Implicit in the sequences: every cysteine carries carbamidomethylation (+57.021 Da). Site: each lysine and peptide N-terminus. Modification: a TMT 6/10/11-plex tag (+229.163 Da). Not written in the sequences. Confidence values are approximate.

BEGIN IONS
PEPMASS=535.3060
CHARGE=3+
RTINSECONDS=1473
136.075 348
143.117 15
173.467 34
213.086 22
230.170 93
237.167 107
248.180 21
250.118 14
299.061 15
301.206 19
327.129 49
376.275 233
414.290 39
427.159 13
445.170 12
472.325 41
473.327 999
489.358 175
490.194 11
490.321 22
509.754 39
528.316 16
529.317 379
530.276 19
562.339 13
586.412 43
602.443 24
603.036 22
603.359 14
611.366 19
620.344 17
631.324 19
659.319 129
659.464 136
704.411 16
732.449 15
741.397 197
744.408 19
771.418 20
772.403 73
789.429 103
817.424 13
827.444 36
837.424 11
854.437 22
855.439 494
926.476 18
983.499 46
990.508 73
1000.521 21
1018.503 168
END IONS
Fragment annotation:
- 376.275: y1+
- 473.327: y2+
- 237.167: y2++
- 586.412: y3+
- 301.206: b1+
- 414.290: b2+
- 529.317: b3+
- 741.397: b5+
- 855.439: b6+
- 1018.503: b7+
- 732.449: y4-NH3+
- 837.424: b6-H2O+
- 827.444: a6+
- 990.508: a7+
- 213.086: internal DP
- 327.129: internal PDN
- 490.194: internal PDNY
- 136.075: Y immonium
- 230.170: intact tag
Sequence: AIDPDNYIPK
Certainty: almost certain
Competing matches: -
Modifications: only the fixed ones | Molecular formula: C68[13C]8H120N14[15N]2O21 | Cleavages seen: 8 of 9 | Species: Chaetomium thermophilum | Neutral mass: 1602.896 Da | Residues whose order the peaks leave open: P4-D5

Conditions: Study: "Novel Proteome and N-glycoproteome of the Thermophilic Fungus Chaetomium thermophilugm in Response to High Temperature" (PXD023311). The sample analysed here came from Thermochaetoides thermophila. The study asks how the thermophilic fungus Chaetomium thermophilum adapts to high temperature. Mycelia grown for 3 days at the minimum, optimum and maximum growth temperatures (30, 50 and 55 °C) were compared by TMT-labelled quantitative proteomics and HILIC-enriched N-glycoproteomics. Experimental condition: strain: CGMCC 3.17990; material: mycelium; medium: CCM medium; time: 3 days growth; temperature: 30, 50 and 55 °C mixed in one TMT set; fraction: 17. Proteins were digested with trypsin. Fragmentation by HCD; spectra measured on Q Exactive Plus.